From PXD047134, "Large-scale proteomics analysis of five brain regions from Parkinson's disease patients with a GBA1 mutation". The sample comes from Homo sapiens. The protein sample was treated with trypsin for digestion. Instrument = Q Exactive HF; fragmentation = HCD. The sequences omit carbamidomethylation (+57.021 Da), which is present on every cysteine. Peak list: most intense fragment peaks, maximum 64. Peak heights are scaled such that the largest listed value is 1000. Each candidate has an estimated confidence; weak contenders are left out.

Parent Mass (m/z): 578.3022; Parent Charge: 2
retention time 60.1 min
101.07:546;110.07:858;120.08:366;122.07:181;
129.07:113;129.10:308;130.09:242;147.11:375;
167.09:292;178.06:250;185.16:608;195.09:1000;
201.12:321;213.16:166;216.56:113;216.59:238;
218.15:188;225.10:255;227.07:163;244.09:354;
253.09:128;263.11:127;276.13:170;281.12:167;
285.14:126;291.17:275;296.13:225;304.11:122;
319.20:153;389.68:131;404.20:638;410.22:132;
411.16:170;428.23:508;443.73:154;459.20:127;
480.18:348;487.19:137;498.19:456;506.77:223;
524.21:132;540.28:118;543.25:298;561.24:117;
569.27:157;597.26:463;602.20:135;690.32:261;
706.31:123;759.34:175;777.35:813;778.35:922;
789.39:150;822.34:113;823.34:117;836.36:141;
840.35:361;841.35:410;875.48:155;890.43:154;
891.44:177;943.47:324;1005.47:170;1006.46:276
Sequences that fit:
1. [Acetyl]-THQDLSITAK: high
Modified residues: acetylation on the N-terminus
Chemical formula: C49H82N14O18
Theoretical neutral mass: 1154.5932 Da
Precursor mass error: -2.9 ppm
Matched intensity: 22%
Bond coverage: 6 of 9
Neutral mass: 1154.590 Da
Stretches of unproven order: Q3-D4, L5-I7
Ion assignments: imm Q = 101.07, imm H = 110.07, y1-H2O = 129.10, y1-NH3 = 130.09, y1 = 147.11, y2-NH3 = 201.12, y2 = 218.15, b2-H2O = 263.11, b2 = 281.12, y3 = 319.20, y9^2+ = 506.77, b4 = 524.21, b6-H2O = 706.31, y8 = 875.48